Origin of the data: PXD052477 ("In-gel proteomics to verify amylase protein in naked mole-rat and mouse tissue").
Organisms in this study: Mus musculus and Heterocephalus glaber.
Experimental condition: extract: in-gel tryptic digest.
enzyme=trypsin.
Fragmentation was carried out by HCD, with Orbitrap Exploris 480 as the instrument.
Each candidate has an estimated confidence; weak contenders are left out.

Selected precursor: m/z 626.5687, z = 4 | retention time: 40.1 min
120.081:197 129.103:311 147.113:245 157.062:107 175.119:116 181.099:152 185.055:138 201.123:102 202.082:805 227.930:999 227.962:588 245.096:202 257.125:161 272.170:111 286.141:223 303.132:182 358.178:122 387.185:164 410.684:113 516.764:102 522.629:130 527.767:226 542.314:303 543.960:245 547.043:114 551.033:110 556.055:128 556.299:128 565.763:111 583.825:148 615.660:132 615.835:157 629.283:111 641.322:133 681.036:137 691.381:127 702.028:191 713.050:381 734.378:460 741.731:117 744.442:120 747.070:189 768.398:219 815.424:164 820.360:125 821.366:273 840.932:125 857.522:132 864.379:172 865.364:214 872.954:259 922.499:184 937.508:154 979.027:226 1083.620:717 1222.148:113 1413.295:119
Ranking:
1. SNTPM(+15.99)LVDGKDVM(+15.99)PEINRVLDK	0.99
Molecular formula: C105H179N29O37S2
Calculated mass: 2502.2458 Da
Precursor mass error: -0.0 ppm
Explained intensity: 41%
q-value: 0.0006
Residues the ladder does not order: S1-N2, G9-V12, P14-E15, N17-D21
Annotated peaks: 147.113 [y1+]; 744.442 [y6+]; 857.522 [y7+]; 1083.620 [y9+]; 542.314 [y9++]; 615.835 [y10++]; 815.424 [y14++]; 543.960 [y14+++]; 872.954 [y15++]; 922.499 [y16++]; 979.027 [y17++]; 702.028 [y18+++]; 734.378 [y19+++]; 202.082 [b2+]; 303.132 [b3+]; 129.103 [y1-H2O+]; 185.055 [b2-NH3+]; 358.178 [internal PM(+15.99)L]